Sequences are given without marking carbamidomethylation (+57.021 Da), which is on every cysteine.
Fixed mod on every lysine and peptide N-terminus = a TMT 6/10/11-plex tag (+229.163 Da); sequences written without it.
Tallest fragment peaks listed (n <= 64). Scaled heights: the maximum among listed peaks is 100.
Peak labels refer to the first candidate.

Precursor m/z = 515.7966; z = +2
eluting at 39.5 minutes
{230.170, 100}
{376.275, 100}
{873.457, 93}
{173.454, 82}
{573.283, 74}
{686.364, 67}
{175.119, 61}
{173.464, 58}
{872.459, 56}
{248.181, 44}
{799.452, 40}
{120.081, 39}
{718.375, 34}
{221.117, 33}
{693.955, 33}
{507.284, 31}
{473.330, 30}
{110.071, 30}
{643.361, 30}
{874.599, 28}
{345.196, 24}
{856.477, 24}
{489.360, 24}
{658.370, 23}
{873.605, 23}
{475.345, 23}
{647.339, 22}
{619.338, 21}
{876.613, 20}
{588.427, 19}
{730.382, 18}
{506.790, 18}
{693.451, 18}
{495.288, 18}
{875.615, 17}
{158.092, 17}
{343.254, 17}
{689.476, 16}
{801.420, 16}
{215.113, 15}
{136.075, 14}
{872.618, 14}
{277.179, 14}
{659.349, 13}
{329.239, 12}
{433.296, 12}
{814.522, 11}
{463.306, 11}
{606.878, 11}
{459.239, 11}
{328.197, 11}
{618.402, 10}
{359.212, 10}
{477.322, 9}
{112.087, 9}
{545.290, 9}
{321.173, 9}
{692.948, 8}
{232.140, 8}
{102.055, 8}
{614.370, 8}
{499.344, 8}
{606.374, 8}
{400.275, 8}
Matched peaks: {"y1 +R": 175.119, "y2 +G": 232.140, "b1 +D": 345.196, "b2 +N": 459.239, "b3 +N": 573.283, "b4 +L": 686.364, "b5 +L": 799.452, "b6 +G": 856.477, "y1-NH3": 158.092, "y2-NH3": 215.113, "y3-NH3": 328.197, "a3": 545.290, "a4": 658.370, "prec-H2O^2": 506.790, "prec-NH3^2": 507.284, "immonium R-NH3": 112.087, "cleaved tag": 230.170}
Top hit: DNNLLGR
Certainty: confident
Modified residues: only the fixed ones | Calculated mass: 1029.5770 Da | Error: +1.6 ppm | Share of listed intensity explained: 32% | Bond coverage: 6 of 6

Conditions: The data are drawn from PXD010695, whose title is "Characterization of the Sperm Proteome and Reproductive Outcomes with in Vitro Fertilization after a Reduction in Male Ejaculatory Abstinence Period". The biological material was derived from Homo sapiens. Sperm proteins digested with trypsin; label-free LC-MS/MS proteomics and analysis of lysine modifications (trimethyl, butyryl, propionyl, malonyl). Digestion was done with trypsin. Instrument: Orbitrap Fusion; fragmentation: HCD.